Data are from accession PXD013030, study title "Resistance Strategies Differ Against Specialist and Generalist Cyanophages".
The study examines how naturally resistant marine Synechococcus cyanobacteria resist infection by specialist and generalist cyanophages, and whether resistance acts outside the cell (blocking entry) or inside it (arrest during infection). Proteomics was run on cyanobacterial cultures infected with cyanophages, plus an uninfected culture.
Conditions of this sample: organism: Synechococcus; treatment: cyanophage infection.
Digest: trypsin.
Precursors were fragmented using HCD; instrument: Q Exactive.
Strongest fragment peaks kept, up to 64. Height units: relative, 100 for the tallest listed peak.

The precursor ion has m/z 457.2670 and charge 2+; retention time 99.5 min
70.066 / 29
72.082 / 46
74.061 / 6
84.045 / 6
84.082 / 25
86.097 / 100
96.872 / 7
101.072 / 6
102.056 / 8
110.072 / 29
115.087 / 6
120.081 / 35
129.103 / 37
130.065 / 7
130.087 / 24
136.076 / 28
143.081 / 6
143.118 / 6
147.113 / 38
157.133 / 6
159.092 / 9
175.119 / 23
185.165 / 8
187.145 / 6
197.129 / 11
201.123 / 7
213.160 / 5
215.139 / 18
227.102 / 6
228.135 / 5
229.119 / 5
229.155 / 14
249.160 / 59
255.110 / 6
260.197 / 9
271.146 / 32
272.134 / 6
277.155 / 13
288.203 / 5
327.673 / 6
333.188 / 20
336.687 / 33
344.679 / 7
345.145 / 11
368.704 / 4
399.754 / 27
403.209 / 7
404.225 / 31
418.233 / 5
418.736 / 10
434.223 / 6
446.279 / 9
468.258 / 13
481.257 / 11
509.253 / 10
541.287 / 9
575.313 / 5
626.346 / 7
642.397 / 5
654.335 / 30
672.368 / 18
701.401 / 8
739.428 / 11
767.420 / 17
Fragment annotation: y1 (147.113); y2 (260.197); y3 (446.279); y5 (642.397); y6++ (399.754); b2 (272.134); b4 (468.258); b5 (654.335); b5++ (327.673); b6 (767.420); y1-H2O (129.103); y1-NH3 (130.087); b2-NH3 (255.110); a5 (626.346); a6 (739.428); immonium P (70.066); immonium V (72.082); immonium K-NH3 (84.082); immonium L/I (86.097); immonium W (159.092)
Hits: {"DRPVWLK": "very strong"}
Mods: none
Theoretical neutral mass: 912.5181 Da
Intensity explained: 45%
Backbone bonds with an ion: 5 of 6
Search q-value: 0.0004
Measured neutral mass: 912.519 Da
Residues the ladder does not order: P3-V4